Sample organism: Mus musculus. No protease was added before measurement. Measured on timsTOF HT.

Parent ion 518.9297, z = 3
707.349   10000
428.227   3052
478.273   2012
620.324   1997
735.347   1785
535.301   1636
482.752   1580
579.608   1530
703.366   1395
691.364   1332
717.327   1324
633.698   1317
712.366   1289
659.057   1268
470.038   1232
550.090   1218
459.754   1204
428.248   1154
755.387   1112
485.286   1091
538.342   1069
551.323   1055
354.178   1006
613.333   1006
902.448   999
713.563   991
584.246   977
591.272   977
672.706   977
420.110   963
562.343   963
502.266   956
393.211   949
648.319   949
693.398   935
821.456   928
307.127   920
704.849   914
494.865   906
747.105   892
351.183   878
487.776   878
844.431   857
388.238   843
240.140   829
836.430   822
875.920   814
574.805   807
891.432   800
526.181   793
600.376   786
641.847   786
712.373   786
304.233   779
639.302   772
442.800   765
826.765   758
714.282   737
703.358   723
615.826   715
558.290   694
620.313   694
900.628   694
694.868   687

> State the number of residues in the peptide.
14 residues long.

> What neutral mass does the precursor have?
In daltons, 1553.767, from (m/z − 1.00728) × 3.

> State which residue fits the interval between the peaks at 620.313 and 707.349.
Peak-to-peak difference 87.036; matches serine (S), residue mass 87.032.

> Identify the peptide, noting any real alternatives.
RVGDYGSLSGREKM 99%

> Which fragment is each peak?
| m/z | ion |
|---|---|
| 354.178 | y6^2 |
| 428.227 | b4 |
| 482.752 | y9^2 |
| 574.805 | b11^2 |
| 620.313 | y5 |
| 648.319 | b6 |
| 703.366 | b13^2 |
| 707.349 | y6 |
| 717.327 | b7-H2O |
| 735.347 | b7 |